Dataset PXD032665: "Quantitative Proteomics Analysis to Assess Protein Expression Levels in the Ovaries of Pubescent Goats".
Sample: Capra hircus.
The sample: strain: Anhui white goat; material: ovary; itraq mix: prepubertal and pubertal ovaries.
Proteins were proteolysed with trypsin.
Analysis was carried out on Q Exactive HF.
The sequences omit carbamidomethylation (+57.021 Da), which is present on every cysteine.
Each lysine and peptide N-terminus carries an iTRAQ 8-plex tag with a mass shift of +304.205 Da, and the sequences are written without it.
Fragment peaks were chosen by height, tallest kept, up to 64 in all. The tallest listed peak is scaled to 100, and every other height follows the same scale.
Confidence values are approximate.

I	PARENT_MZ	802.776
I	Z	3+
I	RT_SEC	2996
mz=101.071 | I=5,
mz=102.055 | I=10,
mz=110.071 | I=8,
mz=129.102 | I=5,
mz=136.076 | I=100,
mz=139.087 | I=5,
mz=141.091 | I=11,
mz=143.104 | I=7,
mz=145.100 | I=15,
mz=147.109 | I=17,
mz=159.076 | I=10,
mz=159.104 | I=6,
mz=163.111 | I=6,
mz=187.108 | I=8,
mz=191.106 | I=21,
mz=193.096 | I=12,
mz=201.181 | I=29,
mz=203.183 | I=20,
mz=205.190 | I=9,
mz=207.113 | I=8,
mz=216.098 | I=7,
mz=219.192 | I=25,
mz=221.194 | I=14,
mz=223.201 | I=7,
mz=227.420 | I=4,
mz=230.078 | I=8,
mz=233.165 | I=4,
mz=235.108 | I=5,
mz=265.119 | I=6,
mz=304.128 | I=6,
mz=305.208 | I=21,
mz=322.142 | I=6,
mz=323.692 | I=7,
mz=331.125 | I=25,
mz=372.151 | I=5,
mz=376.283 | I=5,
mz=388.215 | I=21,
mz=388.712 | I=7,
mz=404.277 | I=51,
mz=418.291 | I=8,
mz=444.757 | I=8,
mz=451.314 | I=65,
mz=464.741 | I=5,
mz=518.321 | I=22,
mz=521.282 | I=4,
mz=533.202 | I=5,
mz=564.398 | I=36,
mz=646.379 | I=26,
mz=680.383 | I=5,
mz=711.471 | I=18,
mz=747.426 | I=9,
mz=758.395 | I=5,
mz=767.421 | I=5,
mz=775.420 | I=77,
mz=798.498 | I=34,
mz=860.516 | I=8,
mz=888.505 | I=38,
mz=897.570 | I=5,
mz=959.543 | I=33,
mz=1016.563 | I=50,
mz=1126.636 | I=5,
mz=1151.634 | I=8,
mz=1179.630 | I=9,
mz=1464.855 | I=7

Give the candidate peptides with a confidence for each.
VNQELAGYTGGDVSFLK (0.99)

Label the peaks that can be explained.
  451.31 y1
  564.40 y2
  711.47 y3
  798.50 y4
  897.57 y5
  1126.64 y8
  404.28 b1
  518.32 b2
  646.38 b3
  775.42 b4
  888.51 b5
  959.54 b6
  1016.56 b7
  1179.63 b8
  758.40 b4-NH3
  376.28 a1
  747.43 a4
  1151.63 a8
  159.08 int(TG)
  187.11 int(VS)
  207.11 int(SF-CO)
  216.10 int(TGG)
  235.11 int(SF)
  265.12 int(YT)
  331.13 int(TGGD)
  372.15 int(NQE)
  101.07 imm. Q
  102.06 imm. E
  136.08 imm. Y

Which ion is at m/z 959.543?
Ion: b6. m/z: 959.543. Corresponds to the first 6 residues (VNQELA), charge 1+.

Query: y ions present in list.
y1, y2, y3, y4, y5 and y8.

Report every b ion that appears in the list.
b1, b2, b3, b4, b5, b6, b7 and b8.